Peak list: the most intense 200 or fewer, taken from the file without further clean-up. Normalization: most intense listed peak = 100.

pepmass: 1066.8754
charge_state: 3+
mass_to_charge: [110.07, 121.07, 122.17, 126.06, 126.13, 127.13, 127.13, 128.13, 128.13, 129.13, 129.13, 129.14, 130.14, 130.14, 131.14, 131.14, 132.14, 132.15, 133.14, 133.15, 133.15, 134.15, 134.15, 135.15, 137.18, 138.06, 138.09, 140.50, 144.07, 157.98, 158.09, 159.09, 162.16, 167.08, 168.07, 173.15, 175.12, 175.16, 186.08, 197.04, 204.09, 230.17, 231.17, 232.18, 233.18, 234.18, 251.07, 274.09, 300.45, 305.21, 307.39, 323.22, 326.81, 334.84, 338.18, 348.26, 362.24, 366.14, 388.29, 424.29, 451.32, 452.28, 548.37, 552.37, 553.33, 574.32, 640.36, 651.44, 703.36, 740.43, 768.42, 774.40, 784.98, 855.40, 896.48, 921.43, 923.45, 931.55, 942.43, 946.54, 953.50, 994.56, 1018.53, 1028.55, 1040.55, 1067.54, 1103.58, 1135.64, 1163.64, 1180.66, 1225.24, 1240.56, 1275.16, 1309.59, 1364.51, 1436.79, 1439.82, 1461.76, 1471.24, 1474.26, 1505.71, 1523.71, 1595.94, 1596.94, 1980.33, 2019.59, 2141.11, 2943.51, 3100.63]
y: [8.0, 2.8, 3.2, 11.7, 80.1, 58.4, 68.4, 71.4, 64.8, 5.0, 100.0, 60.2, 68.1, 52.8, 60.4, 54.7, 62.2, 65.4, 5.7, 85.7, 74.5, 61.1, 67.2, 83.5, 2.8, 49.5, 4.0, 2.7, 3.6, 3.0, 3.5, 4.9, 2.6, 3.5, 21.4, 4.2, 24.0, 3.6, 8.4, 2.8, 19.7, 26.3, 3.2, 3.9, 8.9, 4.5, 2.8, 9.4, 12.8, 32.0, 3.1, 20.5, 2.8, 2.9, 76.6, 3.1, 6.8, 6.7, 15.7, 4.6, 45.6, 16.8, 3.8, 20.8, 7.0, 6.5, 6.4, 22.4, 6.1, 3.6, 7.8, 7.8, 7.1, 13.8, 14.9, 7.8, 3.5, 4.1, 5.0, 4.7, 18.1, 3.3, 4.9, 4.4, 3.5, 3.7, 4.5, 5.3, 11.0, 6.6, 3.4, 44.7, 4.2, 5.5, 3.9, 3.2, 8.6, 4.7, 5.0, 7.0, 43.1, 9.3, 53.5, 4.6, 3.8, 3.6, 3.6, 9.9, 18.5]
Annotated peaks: 129.13 tag reporter, 133.15 tag reporter, 135.15 tag reporter, 126.13 tag reporter, 338.18 y2, 133.15 tag reporter, 128.13 tag reporter, 127.13 tag reporter, 130.14 tag reporter, 134.15 tag reporter, 132.15 tag reporter, 128.13 tag reporter, 132.14 tag reporter, 134.15 tag reporter, 131.14 tag reporter, 129.14 tag reporter, 127.13 tag reporter, 131.14 tag reporter, 1595.94 b9, 130.14 tag reporter, 1240.56 y11, 1505.71 y14-H3PO4, 305.21 intact tag, 175.12 y1, 953.50 b6, 452.28 b1, 896.48 b5, 855.40 y7, 1163.64 b8, 768.42 b4, 553.33 b2, 640.36 b3, 133.14 tag reporter, 1309.59 y12-H3PO4, 1135.64 a8, 942.43 y8, 129.13 tag reporter, 1596.94 b9+i, 424.29 a1, 740.43 a4, 158.09 y1-NH3
Interpretation: (+304.21)-FTSQQGPIK(+304.21)PVS(+79.97)PNSSPFGTDYR - almost certain
Modifications: a TMTpro tag on the N-terminus, a TMTpro tag on K9 and phosphorylation on S12
Theoretical neutral mass: 3197.6044 Da
Matched intensity: 75%
Backbone bonds with an ion: 13 of 22
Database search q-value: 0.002
From protein: CTTNBP2 N-terminal-like protein (CTTNBP2NL, Q9P2B4)
Measured neutral mass: 3197.604 Da

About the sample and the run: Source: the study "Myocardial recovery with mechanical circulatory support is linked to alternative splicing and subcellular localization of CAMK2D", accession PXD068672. The sample derives from Homo sapiens. SP3 digestion with Lys-C/trypsin, serial TiO2 then Fe-NTA phosphopeptide enrichment, TMTpro labelling, high-pH reversed-phase fractionation into 12 fractions, nanoLC C18 on Q Exactive HF-X, MS2 by HCD. Recorded for this sample: material: left ventricular myocardium. Proteolytic enzyme: trypsin. For these measurements the instrument was Q Exactive HF-X. The peak lists were processed by MaxQuant, which moves fragments of known charge to their 1+ m/z.